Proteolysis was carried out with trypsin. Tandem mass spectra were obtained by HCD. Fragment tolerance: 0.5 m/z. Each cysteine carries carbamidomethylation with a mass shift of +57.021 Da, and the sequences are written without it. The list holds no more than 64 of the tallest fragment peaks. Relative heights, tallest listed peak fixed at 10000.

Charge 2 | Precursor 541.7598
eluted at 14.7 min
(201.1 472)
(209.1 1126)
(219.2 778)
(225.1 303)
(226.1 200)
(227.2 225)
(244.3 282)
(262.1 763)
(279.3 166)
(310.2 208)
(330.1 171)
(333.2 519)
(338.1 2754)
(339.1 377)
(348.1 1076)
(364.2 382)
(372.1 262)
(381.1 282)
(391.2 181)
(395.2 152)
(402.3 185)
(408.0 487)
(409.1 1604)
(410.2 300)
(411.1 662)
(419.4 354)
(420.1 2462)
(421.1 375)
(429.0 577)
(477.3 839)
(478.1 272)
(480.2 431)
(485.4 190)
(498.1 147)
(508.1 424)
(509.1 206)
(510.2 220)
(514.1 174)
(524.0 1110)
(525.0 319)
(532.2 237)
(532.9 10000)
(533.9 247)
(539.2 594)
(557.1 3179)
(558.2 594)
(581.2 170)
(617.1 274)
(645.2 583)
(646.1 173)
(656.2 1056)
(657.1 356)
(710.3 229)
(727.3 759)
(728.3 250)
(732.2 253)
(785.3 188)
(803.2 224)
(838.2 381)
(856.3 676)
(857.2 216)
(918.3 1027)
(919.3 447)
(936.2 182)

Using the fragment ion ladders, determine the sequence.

Precursor record: m/z 541.7598 | charge 2+ | neutral mass 1081.505 Da.

Reading the y ions from the C-terminus, with water plus a proton (19.018) as the start:
y2 262.1: +243.1 = a gap that fits D + K/Q, or E + N, or G + W, or R + S (order open)
y3 333.2: +71.1 = A
y4 420.1: +86.9 = S
y5 557.1: +137.0 = H
y6 656.2: +99.1 = V
y7 727.3: +71.1 = A
y8 856.3: +129.0 = E
MH+ exceeds the last y ion by 226.2, corresponding to a gap that fits E + P, or L/I + L/I (order open)

Sequence with mass gaps: [226.2]EAVHSA[243.1].

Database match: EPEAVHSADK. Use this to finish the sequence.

- EP: calculated 226.095, observed 226.2
- DK: calculated 243.122, observed 243.1
Calculated mass 1081.504 Da; observed 1081.505 Da.

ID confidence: high, 99%
Fragment ions: {"532.9": "precursor-H2O^2", "557.1": "y5", "338.1": "b3-H2O", "420.1": "y4", "409.1": "b4-H2O", "209.1": "b2-H2O", "656.2": "y6", "918.3": "b9-H2O", "477.3": "y9^2", "262.1": "y2", "727.3": "y7", "856.3": "y8", "539.2": "y5-H2O", "558.2": "y5 isotope", "645.2": "b6-H2O", "333.2": "y3", "919.3": "b9-H2O isotope", "364.2": "y7^2", "838.2": "y8-H2O", "421.1": "y4 isotope", "657.1": "y6 isotope", "410.2": "b4-H2O isotope", "732.2": "b7-H2O", "728.3": "y7 isotope", "710.3": "y7-NH3", "803.2": "b8-H2O", "857.2": "y8 isotope", "646.1": "b6-H2O isotope"}